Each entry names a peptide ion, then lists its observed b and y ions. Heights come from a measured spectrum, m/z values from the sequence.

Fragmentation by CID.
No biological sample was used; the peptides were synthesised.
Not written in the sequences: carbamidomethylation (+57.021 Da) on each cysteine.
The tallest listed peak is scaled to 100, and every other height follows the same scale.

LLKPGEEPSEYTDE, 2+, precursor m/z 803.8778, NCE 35
<peaks>
227.175 , 1 [b(2)]
263.087 , 6 [y(2)]
355.270 , 7 [b(3)]
364.135 , 7 [y(3)]
384.219 , 1 [b(7) 2+]
509.345 , 6 [b(5)]
527.198 , 10 [y(4)]
540.782 , 11 [b(10) 2+]
622.314 , 5 [b(11) 2+]
638.387 , 15 [b(6)]
656.241 , 8 [y(5)]
672.838 , 5 [b(12) 2+]
690.794 , 23 [y(12) 2+]
730.351 , 46 [b(13) 2+]
743.273 , 9 [y(6)]
747.336 , 7 [y(13) 2+]
767.430 , 45 [b(7)]
840.326 , 30 [y(7)]
864.483 , 4 [b(8)]
951.515 , 7 [b(9)]
969.368 , 9 [y(8)]
1080.557 , 18 [b(10)]
1243.620 , 19 [b(11)]
1252.485 , 100 [y(11)]
1344.668 , 9 [b(12)]
1380.580 , 14 [y(12)]
1459.695 , 1 [b(13)]
</peaks>

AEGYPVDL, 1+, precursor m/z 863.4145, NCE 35
<peaks>
421.172 , 4 [b(4)]
443.250 , 100 [y(4)]
518.225 , 2 [b(5)]
606.313 , 5 [y(5)]
617.293 , 19 [b(6)]
663.335 , 9 [y(6)]
732.320 , 21 [b(7)]
</peaks>

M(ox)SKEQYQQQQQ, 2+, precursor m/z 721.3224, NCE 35
<peaks>
235.075 , 6 [b(2)]
275.135 , 20 [y(2)]
363.170 , 16 [b(3)]
403.194 , 51 [y(3)]
492.212 , 22 [b(4)]
531.252 , 51 [y(4)]
584.259 , 27 [b(9) 2+]
620.271 , 78 [b(5)]
647.805 , 75 [y(10) 2+]
659.311 , 94 [y(5)]
783.334 , 57 [b(6)]
822.374 , 45 [y(6)]
911.393 , 100 [b(7)]
950.433 , 18 [y(7)]
1039.451 , 94 [b(8)]
1079.475 , 10 [y(8)]
1167.510 , 71 [b(9)]
1295.568 , 29 [b(10)]
</peaks>

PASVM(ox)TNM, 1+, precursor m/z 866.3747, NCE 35
<peaks>
256.129 , 4 [b(3)]
264.101 , 7 [y(2)]
355.198 , 21 [b(4)]
365.149 , 4 [y(3)]
502.233 , 63 [b(5)]
512.184 , 70 [y(4)]
603.281 , 27 [b(6)]
611.253 , 18 [y(5)]
698.285 , 27 [y(6)]
717.324 , 100 [b(7)]
769.322 , 5 [y(7)]
</peaks>

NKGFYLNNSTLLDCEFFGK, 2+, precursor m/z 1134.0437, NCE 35
<peaks>
351.203 , 8 [y(3)]
447.235 , 7 [b(4)]
498.271 , 23 [y(4)]
519.754 , 2 [b(9) 2+]
610.298 , 12 [b(5)]
627.314 , 9 [y(5)]
715.835 , 2 [y(12) 2+]
723.382 , 24 [b(6)]
740.875 , 2 [b(13) 2+]
772.856 , 1 [y(13) 2+]
787.344 , 100 [y(6)]
820.891 , 5 [b(14) 2+]
829.398 , 2 [y(14) 2+]
837.425 , 15 [b(7)]
885.412 , 5 [b(15) 2+]
902.371 , 75 [y(7)]
910.930 , 5 [y(15) 2+]
951.468 , 18 [b(8)]
958.946 , 3 [b(16) 2+]
984.464 , 3 [y(16) 2+]
1012.975 , 9 [y(17) 2+]
1015.455 , 62 [y(8)]
1032.480 , 7 [b(17) 2+]
1038.500 , 16 [b(9)]
1060.991 , 10 [b(18) 2+]
1077.022 , 19 [y(18) 2+]
1128.539 , 3 [y(9)]
1139.548 , 1 [b(10)]
1229.587 , 29 [y(10)]
1252.632 , 25 [b(11)]
1316.619 , 44 [y(11)]
1365.716 , 40 [b(12)]
1430.662 , 37 [y(12)]
1480.743 , 68 [b(13)]
1544.705 , 66 [y(13)]
1640.774 , 11 [b(14)]
1657.789 , 46 [y(14)]
1769.816 , 19 [b(15)]
1820.852 , 32 [y(15)]
1916.885 , 14 [b(16)]
1967.921 , 8 [y(16)]
</peaks>

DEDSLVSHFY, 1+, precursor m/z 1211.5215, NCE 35
<peaks>
447.136 , 1 [b(4)]
466.208 , 12 [y(3)]
553.241 , 24 [y(4)]
560.220 , 3 [b(5)]
652.309 , 10 [y(5)]
659.288 , 5 [b(6)]
746.320 , 4 [b(7)]
765.393 , 3 [y(6)]
852.425 , 20 [y(7)]
883.379 , 35 [b(8)]
967.452 , 9 [y(8)]
1030.448 , 100 [b(9)]
1096.495 , 14 [y(9)]
</peaks>

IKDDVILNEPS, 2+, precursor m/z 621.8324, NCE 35
<peaks>
203.103 , 35 [y(2)]
242.186 , 10 [b(2)]
332.145 , 10 [y(3)]
357.213 , 15 [b(3)]
446.188 , 15 [y(4)]
456.263 , 5 [b(8) 2+]
472.240 , 5 [b(4)]
520.785 , 15 [b(9) 2+]
559.272 , 75 [y(5)]
565.290 , 10 [y(10) 2+]
569.311 , 25 [b(10) 2+]
571.309 , 55 [b(5)]
672.356 , 35 [y(6)]
684.393 , 100 [b(6)]
771.425 , 10 [y(7)]
797.477 , 60 [b(7)]
886.452 , 10 [y(8)]
911.520 , 30 [b(8)]
1001.479 , 15 [y(9)]
1040.562 , 95 [b(9)]
</peaks>

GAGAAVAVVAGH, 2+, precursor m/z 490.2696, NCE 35
<peaks>
156.077 , 4 [y(1)]
186.087 , 4 [b(3)]
213.098 , 13 [y(2)]
257.124 , 20 [b(4)]
284.135 , 24 [y(3)]
326.692 , 4 [y(7) 2+]
328.162 , 38 [b(5)]
362.211 , 3 [y(8) 2+]
383.204 , 38 [y(4)]
397.730 , 7 [y(9) 2+]
426.240 , 19 [y(10) 2+]
427.230 , 66 [b(6)]
461.759 , 42 [y(11) 2+]
482.272 , 44 [y(5)]
498.267 , 11 [b(7)]
553.309 , 100 [y(6)]
597.336 , 42 [b(8)]
652.378 , 69 [y(7)]
696.404 , 30 [b(9)]
723.415 , 54 [y(8)]
767.441 , 18 [b(10)]
794.452 , 5 [y(9)]
824.462 , 4 [b(11)]
851.473 , 11 [y(10)]
</peaks>

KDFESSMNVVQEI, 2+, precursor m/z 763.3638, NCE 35
<peaks>
244.129 , 2 [b(2)]
261.145 , 8 [y(2)]
389.203 , 11 [y(3)]
391.198 , 5 [b(3)]
413.176 , 2 [b(7) 2+]
470.197 , 5 [b(8) 2+]
488.271 , 17 [y(4)]
519.732 , 8 [b(9) 2+]
520.240 , 10 [b(4)]
569.266 , 5 [b(10) 2+]
587.340 , 8 [y(5)]
607.272 , 10 [b(5)]
633.295 , 18 [b(11) 2+]
694.304 , 12 [b(6)]
697.816 , 100 [b(12) 2+]
701.383 , 15 [y(6)]
825.345 , 10 [b(7)]
832.423 , 7 [y(7)]
919.455 , 9 [y(8)]
939.388 , 9 [b(8)]
1006.487 , 15 [y(9)]
1038.456 , 40 [b(9)]
1135.530 , 2 [y(10)]
1137.525 , 47 [b(10)]
1265.583 , 30 [b(11)]
1282.598 , 1 [y(11)]
1394.626 , 1 [b(12)]
</peaks>